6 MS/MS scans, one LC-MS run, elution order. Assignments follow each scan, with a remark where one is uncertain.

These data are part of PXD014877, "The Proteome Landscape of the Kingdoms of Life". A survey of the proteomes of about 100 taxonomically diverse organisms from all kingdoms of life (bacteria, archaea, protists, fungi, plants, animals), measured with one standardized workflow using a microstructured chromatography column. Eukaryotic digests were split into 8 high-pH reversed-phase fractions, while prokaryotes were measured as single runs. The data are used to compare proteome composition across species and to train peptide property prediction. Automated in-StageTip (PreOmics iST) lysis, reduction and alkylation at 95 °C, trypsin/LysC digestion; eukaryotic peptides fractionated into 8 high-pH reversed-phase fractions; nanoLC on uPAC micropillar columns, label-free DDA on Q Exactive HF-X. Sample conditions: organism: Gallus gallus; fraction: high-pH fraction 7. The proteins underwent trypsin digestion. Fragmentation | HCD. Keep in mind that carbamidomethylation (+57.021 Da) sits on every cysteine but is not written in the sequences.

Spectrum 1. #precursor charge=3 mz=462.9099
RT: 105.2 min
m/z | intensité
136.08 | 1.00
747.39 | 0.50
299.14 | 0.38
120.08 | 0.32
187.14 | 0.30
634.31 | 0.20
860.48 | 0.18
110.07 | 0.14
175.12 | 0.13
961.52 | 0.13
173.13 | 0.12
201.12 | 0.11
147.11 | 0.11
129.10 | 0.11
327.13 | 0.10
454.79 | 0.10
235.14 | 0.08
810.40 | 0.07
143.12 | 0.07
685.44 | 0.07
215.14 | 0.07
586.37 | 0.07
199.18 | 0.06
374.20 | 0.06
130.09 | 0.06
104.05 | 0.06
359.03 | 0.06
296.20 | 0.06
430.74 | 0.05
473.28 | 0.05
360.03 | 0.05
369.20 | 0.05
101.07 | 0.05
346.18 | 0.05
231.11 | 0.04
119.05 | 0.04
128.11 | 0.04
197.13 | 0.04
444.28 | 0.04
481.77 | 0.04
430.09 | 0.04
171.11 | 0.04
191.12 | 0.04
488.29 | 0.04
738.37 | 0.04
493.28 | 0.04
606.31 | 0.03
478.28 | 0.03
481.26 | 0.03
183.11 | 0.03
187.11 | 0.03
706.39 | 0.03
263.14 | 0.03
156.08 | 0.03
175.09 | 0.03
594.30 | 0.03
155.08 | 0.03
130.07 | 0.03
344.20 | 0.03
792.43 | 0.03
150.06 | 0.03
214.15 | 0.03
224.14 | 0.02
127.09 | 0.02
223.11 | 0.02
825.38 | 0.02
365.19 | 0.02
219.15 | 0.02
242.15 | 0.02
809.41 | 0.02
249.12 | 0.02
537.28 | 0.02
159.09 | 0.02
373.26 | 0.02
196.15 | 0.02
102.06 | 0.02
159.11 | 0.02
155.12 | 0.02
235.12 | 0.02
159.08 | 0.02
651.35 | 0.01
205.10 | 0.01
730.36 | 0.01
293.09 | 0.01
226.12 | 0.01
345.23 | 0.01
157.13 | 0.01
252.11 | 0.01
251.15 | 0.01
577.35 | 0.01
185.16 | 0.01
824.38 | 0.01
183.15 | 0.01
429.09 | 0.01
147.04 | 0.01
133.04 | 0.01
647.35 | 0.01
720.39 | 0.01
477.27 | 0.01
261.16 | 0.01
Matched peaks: 175.12 y1 +R | 369.20 y3 +GH | 634.31 y6 +D(-h2o)AP | 747.39 y7 +I | 374.20 y7(2+) | 860.48 y8 +I | 430.74 y8(2+) | 961.52 y9 +T | 481.26 y9(2+) | 327.13 b2 +YY | 730.36 y7-NH3 | 365.19 y7-H2O(2+) | 299.14 a2 | 127.09 int(PG-CO) | 155.08 int(PG) | 173.13 int(VT-CO) | 183.11 int(VT-H2O) | 187.14 int(TI-CO) | 197.13 int(TI-H2O) | 201.12 int(VT) | 215.14 int(TI) | 226.12 int(APG) | 235.14 int(YV-CO) | 263.14 int(YV) | 110.07 H immonium | 136.08 Y immonium | 481.77 y9(2+) 13C
Peptide call: YYVTIID(-h2o)APGHR
Probability correct: 85%
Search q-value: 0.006; Neutral mass: 1385.708 Da

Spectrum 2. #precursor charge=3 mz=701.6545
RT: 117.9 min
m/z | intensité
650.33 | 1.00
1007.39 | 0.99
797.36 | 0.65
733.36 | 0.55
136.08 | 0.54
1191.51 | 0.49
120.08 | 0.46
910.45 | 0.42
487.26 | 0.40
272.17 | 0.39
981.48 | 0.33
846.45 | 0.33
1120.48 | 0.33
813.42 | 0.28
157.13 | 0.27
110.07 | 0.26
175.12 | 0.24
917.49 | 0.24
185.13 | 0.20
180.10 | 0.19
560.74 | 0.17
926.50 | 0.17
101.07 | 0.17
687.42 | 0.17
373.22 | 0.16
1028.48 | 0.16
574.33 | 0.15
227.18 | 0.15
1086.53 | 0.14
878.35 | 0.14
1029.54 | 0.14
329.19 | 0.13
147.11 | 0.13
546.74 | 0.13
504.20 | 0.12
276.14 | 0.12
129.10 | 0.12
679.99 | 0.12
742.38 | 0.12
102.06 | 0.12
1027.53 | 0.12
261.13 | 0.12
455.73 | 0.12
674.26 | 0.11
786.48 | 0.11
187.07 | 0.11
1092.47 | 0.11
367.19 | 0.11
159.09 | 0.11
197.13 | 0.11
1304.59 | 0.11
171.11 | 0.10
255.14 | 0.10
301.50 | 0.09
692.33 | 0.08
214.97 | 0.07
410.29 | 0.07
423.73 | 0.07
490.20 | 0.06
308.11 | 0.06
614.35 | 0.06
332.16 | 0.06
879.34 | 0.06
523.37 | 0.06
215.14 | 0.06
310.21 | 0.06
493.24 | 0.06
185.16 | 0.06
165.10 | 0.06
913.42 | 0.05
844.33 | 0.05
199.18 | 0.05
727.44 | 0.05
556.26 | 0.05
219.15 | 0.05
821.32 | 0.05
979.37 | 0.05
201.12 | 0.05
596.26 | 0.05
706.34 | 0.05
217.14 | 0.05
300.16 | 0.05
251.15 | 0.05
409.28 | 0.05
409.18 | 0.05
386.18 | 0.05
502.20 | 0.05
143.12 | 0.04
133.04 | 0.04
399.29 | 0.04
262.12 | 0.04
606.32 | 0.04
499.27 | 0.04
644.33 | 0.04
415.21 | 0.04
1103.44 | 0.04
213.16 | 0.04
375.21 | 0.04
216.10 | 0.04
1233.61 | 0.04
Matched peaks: 175.12 y1 +R | 272.17 y2 +P | 373.22 y3 +T | 487.26 y4 +N | 650.33 y5 +Y | 797.36 y6 +M(ox) | 910.45 y7 +L | 455.73 y7(2+) | 981.48 y8 +A | 674.26 b6 | 821.32 b7 +F | 878.35 b8 +G | 1007.39 b9 +E | 504.20 b9(2+) | 1120.48 b10 +L | 560.74 b10(2+) | 1191.51 b11 +A | 596.26 b11(2+) | 1304.59 b12 +L | 255.14 y2-NH3 | 733.36 y6-CH4SO | 846.45 y7-CH4SO | 423.73 y7-CH4SO(2+) | 917.49 y8-CH4SO | 1103.44 b10-NH3 | 1092.47 a10 | 157.13 int(LA-CO) | 185.13 int(LA) | 187.07 int(GE) | 216.10 int(NT) | 261.13 int(LM(ox)) | 300.16 int(GEL) | 332.16 int(ALM(ox)) | 102.06 E immonium | 110.07 H immonium | 120.08 F immonium | 136.08 Y immonium
Peptide call: YDNHGSFGELALM(ox)YNTPR selected as M+2
Probability correct: 99%
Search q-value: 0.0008; Neutral mass: 2101.942 Da (M+2 peak)

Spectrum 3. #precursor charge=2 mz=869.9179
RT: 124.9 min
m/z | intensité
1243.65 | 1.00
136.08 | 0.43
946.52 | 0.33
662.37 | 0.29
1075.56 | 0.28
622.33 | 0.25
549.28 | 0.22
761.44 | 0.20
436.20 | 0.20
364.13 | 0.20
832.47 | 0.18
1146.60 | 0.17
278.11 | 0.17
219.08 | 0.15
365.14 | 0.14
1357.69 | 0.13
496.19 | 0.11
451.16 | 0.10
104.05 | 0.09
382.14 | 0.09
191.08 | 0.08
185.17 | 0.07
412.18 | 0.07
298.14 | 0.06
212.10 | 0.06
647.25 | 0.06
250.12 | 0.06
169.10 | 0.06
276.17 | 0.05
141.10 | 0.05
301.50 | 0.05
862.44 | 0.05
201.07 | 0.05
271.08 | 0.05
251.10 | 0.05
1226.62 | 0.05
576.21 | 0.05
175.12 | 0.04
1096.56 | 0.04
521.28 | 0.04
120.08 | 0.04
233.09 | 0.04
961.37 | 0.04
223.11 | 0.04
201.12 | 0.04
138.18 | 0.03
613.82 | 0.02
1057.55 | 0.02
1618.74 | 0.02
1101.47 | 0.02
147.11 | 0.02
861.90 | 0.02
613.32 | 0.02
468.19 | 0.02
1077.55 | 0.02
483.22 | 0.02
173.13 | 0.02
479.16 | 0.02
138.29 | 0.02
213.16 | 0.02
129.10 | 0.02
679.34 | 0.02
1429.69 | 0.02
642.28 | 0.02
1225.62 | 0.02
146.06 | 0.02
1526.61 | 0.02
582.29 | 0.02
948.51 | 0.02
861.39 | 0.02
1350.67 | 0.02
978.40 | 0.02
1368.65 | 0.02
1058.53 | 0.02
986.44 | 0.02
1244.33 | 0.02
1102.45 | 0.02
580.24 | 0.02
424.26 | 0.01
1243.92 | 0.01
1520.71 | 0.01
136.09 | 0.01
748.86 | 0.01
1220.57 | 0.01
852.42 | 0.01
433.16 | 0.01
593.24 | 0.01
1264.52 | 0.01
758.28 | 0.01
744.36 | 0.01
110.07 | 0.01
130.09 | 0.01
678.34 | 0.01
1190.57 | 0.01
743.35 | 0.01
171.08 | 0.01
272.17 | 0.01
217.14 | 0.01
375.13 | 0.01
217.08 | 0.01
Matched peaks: 175.12 y1 +R | 276.17 y2 +T | 436.20 y3 +C | 549.28 y4 +L | 662.37 y5 +L | 761.44 y6 +V | 832.47 y7 +A | 946.52 y8 +N | 1075.56 y9 +E | 1146.60 y10 +A | 1243.65 y11 +P | 622.33 y11(2+) | 1357.69 y12 +N | 679.34 y12(2+) | 219.08 b2 +MS | 382.14 b3 +Y | 496.19 b4 +N | 593.24 b5 +P | 978.40 b9 | 1190.57 b11 +VL | 1057.55 y9-H2O | 1058.53 y9-NH3 | 1226.62 y11-NH3 | 613.32 y11-H2O(2+) | 613.82 y11-NH3(2+) | 201.07 b2-H2O | 364.13 b3-H2O | 479.16 b4-NH3 | 576.21 b5-NH3 | 647.25 b6-NH3 | 961.37 b9-NH3 | 191.08 a2 | 468.19 a4 | 141.10 int(PA-CO) | 169.10 int(PA) | 185.17 int(VL-CO) | 212.10 int(NP) | 213.16 int(VL) | 223.11 int(SY-CO) | 233.09 int(SY-H2O) | 250.12 int(YN-CO) | 251.10 int(SY) | 278.11 int(YN) | 298.14 int(PAE) | 365.14 int(SYN) | 412.18 int(NPAE) | 483.22 int(PAENA) | 582.29 int(PAENAV) | 104.05 M immonium | 136.08 Y immonium
Peptide call: MSYNPAENAVLLCTR
Probability correct: 99%
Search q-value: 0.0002; Neutral mass: 1737.821 Da

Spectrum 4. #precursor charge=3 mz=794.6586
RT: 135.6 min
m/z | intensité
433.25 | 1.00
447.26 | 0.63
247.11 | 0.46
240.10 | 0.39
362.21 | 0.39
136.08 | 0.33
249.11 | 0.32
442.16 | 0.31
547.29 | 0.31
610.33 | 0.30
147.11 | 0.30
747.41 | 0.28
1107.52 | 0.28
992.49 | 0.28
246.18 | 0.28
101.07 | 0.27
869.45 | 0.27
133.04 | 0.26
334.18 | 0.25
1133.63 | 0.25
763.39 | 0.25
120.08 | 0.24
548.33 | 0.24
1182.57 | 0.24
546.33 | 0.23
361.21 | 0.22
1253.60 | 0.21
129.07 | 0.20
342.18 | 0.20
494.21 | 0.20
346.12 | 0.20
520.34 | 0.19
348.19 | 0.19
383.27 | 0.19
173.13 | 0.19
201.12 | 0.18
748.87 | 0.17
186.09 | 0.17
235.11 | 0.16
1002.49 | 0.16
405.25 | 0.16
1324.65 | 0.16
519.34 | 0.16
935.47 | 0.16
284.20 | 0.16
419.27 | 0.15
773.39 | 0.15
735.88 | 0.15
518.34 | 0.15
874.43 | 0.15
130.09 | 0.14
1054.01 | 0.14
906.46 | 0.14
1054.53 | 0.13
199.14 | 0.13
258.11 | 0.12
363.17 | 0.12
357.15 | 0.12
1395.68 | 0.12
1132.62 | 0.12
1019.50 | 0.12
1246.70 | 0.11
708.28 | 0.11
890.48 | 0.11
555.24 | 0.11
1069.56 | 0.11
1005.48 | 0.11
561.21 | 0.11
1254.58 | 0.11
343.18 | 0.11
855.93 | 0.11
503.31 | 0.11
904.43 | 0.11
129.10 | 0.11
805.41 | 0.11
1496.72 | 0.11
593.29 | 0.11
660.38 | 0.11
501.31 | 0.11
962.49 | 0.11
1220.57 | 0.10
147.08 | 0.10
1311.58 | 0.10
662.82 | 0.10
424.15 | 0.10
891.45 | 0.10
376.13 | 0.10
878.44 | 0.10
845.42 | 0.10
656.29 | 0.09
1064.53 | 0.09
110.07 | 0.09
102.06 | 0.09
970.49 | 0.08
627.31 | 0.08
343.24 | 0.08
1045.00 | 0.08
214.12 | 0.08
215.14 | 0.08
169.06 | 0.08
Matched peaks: 147.11 y1 +K | 246.18 y2 +V | 361.21 y3 +D | 547.29 y4 +W | 660.38 y5 +I | 747.41 y6 +S | 878.44 y7 +M | 935.47 y8 +G | 992.49 y9 +G | 1107.52 y10 +D | 1311.58 y12 +GM(ox) | 656.29 y12(2+) | 186.09 b2 +AN | 346.12 b3 +C | 561.21 b5 +SQ | 708.28 b6 +F | 129.10 y1-H2O | 130.09 y1-NH3 | 169.06 b2-NH3 | 101.07 Q immonium | 120.08 F immonium | 133.04 C(cam) immonium
Peptide call: ANCSQFCTTGM(ox)DGGMSIWDVK selected as M+1
Probability correct: 99%
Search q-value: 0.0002; Neutral mass: 2380.954 Da (M+1 peak)

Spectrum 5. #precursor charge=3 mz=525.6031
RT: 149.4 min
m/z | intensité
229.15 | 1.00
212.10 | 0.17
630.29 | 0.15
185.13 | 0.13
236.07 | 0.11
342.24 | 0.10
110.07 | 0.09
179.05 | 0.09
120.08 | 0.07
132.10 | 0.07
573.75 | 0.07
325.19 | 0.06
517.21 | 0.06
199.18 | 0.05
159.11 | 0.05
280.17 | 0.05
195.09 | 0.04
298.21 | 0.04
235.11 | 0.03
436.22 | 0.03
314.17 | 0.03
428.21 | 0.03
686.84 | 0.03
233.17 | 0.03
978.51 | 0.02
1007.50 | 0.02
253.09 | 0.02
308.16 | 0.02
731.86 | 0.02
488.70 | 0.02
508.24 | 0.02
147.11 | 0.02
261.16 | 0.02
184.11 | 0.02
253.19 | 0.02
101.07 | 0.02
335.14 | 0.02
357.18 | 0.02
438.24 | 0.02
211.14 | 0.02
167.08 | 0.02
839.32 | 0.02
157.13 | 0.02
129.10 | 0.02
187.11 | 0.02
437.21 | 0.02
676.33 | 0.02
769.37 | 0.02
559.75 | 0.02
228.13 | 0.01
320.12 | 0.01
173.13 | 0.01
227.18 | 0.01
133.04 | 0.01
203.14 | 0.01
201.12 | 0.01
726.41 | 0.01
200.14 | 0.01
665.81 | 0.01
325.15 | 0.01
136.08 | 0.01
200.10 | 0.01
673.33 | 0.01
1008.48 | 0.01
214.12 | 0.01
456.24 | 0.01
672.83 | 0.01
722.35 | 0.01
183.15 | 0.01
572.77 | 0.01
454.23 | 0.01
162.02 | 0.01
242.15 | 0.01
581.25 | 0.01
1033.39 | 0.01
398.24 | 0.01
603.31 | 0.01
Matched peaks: 132.10 y1 +L | 203.14 y2 +A | 227.18 b2 +LL | 1007.50 b9 | 630.29 b11(2+) +HD | 686.84 b12(2+) +L | 722.35 b13(2+) +A | 185.13 y2-H2O | 298.21 y3-H2O | 665.81 y12-H2O(2+) | 199.18 a2 | 110.07 H immonium
Peptide call: LLGHWEEAAHDLAL
Probability correct: 80%
Neutral mass: 1573.787 Da

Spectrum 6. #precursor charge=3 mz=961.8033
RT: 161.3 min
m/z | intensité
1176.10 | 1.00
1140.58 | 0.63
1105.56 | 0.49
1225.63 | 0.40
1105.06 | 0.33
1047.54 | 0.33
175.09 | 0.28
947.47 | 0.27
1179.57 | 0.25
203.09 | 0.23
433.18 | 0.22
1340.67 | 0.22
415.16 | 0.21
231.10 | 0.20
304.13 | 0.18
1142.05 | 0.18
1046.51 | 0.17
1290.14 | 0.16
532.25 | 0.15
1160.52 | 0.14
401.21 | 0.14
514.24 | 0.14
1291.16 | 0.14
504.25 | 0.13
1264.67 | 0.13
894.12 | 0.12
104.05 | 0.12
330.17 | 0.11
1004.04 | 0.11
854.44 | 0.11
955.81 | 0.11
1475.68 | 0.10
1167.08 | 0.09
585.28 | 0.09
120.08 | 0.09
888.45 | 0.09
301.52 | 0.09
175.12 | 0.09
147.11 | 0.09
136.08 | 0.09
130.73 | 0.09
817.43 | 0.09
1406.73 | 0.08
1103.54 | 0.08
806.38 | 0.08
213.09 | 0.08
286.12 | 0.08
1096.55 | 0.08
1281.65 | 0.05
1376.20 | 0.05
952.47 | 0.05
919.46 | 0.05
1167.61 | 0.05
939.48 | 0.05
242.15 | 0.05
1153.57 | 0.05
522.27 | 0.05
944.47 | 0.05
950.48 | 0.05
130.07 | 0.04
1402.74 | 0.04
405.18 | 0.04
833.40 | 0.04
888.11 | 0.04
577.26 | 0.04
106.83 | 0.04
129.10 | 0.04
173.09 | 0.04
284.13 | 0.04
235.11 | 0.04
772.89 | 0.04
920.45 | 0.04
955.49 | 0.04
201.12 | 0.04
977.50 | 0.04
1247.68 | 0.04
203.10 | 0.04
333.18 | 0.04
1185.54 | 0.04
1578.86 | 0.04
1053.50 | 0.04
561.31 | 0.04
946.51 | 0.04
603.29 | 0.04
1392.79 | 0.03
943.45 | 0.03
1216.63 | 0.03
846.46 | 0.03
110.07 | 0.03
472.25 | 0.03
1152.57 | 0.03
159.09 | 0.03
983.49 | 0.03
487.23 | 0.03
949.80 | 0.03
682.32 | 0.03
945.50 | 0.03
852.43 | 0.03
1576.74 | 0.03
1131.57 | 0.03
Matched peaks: 147.11 y1 +K | 577.26 y6 | 846.46 y8 +RI | 945.50 y9 +V | 1264.67 y12 +GYV | 1392.79 y13 +K | 1578.86 y14 +W | 854.44 y15(2+) +E | 947.47 y17(2+) +GE | 1004.04 y18(2+) +L | 1047.54 y19(2+) +S | 1105.06 y20(2+) +D | 1140.58 y21(2+) +A | 1176.10 y22(2+) +A | 1290.14 y24(2+) +EV | 1340.67 y25(2+) +T | 894.12 y25(3+) | 1376.20 y26(2+) +A | 203.09 b2 +MA | 304.13 b3 +T | 433.18 b4 +E | 532.25 b5 +V | 603.29 b6 +A | 1046.51 b11 | 1153.57 b21(2+) | 1225.63 b23(2+) +SG | 129.10 y1-H2O | 1096.55 y20-NH3(2+) | 1131.57 y21-H2O(2+) | 1167.08 y22-H2O(2+) | 1216.63 y23-H2O(2+) | 1281.65 y24-NH3(2+) | 286.12 b3-H2O | 415.16 b4-H2O | 514.24 b5-H2O | 585.28 b6-H2O | 175.09 a2 | 405.18 a4 | 504.25 a5 | 955.49 p-H2O(3+) | 955.81 p-NH3(3+) | 173.09 int(AT) | 201.12 int(SL) | 203.10 int(TE-CO) | 213.09 int(TE-H2O) | 231.10 int(TE) | 242.15 int(VAA) | 330.17 int(TEV) | 104.05 M immonium | 136.08 Y immonium | 159.09 W immonium | 946.51 y9 13C | 1105.56 y20(2+) 13C
Peptide call: MATEVAADSLGEEWKGYVVRISGGNDK selected as M+1
Probability correct: 99%
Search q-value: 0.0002; Neutral mass: 2882.388 Da (M+1 peak)